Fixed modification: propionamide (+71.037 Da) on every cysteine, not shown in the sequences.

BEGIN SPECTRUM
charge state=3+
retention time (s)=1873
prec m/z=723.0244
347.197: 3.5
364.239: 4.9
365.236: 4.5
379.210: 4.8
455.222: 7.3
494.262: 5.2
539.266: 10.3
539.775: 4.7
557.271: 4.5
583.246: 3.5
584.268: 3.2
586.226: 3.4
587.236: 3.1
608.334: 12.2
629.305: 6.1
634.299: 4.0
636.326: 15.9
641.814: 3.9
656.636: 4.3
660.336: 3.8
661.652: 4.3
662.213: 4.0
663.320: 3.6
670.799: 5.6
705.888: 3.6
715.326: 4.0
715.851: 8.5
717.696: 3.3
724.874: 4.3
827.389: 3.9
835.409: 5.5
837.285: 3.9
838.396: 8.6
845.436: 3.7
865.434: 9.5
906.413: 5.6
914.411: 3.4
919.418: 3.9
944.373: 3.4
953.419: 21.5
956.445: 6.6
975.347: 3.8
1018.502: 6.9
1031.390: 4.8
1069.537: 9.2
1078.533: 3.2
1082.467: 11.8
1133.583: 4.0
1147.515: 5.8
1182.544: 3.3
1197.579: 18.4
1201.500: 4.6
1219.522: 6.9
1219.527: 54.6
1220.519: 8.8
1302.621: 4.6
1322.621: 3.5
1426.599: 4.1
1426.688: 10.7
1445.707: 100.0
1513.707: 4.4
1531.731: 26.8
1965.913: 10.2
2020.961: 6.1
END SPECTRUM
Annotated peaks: 347.197 y3 | 494.262 y4 | 539.266 y9 2+ | 608.334 a5 | 636.326 b5 | 660.336 y11 2+ | 661.652 y16 3+ | 865.434 y7 | 919.418 y15-NH3 2+ | 1302.621 b11 | 1513.707 y13-H2O | 1531.731 y13 | 1965.913 y16-NH3 | 2020.961 b17
Suggested sequence: ALQWHPDKNPDNKEFAEK
Conf.: 90%
Could also be: none found
Mods: none; Calculated mass: 2166.0494 Da; Precursor mass error: +0.9 ppm; Share of listed intensity explained: 22%; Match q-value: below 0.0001; Protein: DnaJ homolog subfamily B member 2 (DNAJB2, P25686); Residues: 27-44; Precursor neutral mass: 2166.051 Da; Stretches of unproven order: A1-L2, Q3-H5, P6-D7, K8-N9, P10-D11, N12-E14, A16-E17

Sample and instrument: Source species: Homo sapiens. Conditions of this sample: material: cerebral cortex; clinical group: Alzheimer disease; extract: sarkosyl-insoluble fraction. Digestion: trypsin. Which instrument? timsTOF Pro.